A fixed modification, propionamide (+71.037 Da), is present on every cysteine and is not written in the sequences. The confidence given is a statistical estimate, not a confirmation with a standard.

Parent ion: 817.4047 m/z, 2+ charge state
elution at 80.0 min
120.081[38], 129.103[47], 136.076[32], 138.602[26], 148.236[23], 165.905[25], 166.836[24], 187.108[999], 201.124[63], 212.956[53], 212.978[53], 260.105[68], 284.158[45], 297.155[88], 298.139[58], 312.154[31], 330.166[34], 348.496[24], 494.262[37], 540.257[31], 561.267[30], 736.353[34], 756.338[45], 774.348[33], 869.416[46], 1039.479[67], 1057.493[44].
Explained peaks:
187.108 y2 +PA
201.124 b2 +LS
330.166 b3 +E
774.348 b7
297.155 y3-H2O
298.139 y3-NH3
312.154 b3-H2O
540.257 b5-H2O
756.338 b7-H2O
869.416 b8-H2O
1057.493 b10-H2O
260.105 int. MQ
Peptide call: LSEVEESISTLMQPA (strong)
Precursor error: +2.0 ppm
Explained intensity: 73%
Cleavages seen: 4 of 14
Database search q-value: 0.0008
Protein: COMM domain-containing protein 1 (COMMD1, Q2M2T5)
Location: 174-188
Observed mass: 1632.795 Da
Order not fixed by the main ion series: L1-S2, V4-S7, I8-Q13, P14-A15

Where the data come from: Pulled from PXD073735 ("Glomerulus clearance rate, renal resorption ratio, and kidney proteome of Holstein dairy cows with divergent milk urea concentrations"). The specimen is from Bos taurus. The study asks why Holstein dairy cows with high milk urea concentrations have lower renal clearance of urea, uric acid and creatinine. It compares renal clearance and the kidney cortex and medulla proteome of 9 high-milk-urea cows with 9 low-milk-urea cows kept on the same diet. Digest: trypsin. For these measurements the instrument was Q Exactive HF.